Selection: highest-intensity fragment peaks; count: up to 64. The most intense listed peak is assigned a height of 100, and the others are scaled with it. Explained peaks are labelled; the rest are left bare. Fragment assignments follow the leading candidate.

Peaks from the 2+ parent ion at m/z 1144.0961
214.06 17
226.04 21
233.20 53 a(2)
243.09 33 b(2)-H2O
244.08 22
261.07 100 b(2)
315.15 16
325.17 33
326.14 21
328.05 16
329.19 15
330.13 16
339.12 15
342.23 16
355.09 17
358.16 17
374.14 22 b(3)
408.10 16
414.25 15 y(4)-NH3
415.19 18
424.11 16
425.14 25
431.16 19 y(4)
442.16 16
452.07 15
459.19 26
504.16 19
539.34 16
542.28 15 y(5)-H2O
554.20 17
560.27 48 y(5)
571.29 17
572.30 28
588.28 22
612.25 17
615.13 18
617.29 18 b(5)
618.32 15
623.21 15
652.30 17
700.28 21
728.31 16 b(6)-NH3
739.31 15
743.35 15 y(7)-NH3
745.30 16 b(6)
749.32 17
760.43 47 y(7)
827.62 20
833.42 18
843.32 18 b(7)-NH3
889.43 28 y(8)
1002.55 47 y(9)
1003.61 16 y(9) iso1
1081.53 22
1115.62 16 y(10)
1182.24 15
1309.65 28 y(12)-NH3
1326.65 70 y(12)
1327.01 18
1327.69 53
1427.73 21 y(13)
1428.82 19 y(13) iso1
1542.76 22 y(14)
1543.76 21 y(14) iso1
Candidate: IFLENQDTPNILETVENAVK (0.99)
Error: +1.4 ppm | Explained intensity: 48% | Cleavages seen: 12 of 19 | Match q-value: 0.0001 | Protein match: Bifunctional pantoate ligase/cytidylate kinase (panC/cmk, Q110U9) | Organism: Trichodesmium erythraeum | Measured neutral mass: 2286.178 Da

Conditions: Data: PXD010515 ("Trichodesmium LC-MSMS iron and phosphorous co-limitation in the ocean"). Species sampled: Trichodesmium erythraeum IMS101. Sample details: strain: IMS101. The proteins were cleaved with trypsin. Data were collected on Orbitrap Fusion. The fragment scans are low resolution (about ±0.5 m/z).